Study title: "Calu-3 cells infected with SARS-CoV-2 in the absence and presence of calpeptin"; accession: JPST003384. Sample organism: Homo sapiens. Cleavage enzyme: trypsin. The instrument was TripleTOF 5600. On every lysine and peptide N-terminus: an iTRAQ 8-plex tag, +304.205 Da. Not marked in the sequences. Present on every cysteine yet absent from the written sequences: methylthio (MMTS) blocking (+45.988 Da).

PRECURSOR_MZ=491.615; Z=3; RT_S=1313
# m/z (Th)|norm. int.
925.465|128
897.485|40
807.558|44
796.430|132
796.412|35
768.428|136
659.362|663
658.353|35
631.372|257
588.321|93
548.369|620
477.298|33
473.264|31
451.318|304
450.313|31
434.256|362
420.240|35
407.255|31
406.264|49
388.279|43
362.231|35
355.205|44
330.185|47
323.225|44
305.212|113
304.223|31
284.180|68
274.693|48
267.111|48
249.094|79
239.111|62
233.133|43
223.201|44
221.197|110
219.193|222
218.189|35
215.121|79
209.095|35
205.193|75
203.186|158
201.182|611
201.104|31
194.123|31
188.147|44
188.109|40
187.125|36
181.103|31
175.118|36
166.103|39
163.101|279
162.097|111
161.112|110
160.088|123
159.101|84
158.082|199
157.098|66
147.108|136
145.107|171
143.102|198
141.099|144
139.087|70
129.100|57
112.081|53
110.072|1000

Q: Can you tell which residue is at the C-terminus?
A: Lysine, K.

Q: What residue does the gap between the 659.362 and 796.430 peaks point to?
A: Observed difference: 137.068. Matching residue: histidine (H). Residue mass: 137.059.

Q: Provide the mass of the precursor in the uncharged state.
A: 1471.823 Da, found by subtracting 1.00728 from the m/z and multiplying the difference by 3.

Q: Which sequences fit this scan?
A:
1. EGPAHEPK [confident]

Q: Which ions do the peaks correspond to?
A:
451.318 → y(1)
548.369 → y(2)
274.693 → y(2)++
434.256 → b(1)
588.321 → b(3)
659.362 → b(4)
796.430 → b(5)
925.465 → b(6)
473.264 → b(2)-H2O
406.264 → a(1)
631.372 → a(4)
768.428 → a(5)
239.111 → int HE-CO
267.111 → int HE
110.072 → imm H
305.212 → intact tag

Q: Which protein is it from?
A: Double-stranded RNA-specific adenosine deaminase (ADAR, P55265), residues 638 to 645.

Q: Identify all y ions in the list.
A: y1 and y2.